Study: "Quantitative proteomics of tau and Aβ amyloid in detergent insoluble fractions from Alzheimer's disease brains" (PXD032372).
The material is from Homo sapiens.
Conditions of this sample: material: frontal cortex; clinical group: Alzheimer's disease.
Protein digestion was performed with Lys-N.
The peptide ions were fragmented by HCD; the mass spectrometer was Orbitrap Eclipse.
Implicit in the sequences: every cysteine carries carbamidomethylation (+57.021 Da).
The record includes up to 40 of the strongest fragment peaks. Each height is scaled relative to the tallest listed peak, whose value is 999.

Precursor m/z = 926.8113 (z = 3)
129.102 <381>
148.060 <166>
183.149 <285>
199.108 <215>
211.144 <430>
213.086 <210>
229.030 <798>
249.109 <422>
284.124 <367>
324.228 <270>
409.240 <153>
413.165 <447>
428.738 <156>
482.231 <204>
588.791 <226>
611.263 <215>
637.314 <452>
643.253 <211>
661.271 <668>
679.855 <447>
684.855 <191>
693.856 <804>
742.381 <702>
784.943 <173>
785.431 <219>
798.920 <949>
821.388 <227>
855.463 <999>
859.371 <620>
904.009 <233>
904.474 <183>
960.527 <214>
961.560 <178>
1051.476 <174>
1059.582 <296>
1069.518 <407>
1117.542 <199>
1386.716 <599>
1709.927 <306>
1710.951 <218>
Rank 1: KLTQDSRMESPIPILPLPTPDAETE
Confidence: high, 90%
Chemical formula: C121H200N30O42S | Explained intensity: 76% | Bond coverage: 11 of 24 | Precursor neutral mass: 2777.412 Da
Assignments: 148.06 = y1 | 183.15 = int PI-CO | 199.11 = int PT | 211.14 = int PI | 213.09 = int PD | 249.11 = y2 | 284.12 = int PDA | 324.23 = int IPI | 413.17 = int PDAE | 588.79 = b10++ | 611.26 = int PTPDAE | 637.31 = b11++ | 643.25 = y6-H2O | 661.27 = y6 | 684.86 = b12-H2O++ | 693.86 = b12++ | 742.38 = b13++ | 798.92 = b14++ | 855.46 = b15++ | 859.37 = y8 | 904.01 = b16++ | 960.53 = b17++ | 1051.48 = y10-H2O | 1059.58 = b19++ | 1069.52 = y10 | 1386.72 = b12 | 1709.93 = b15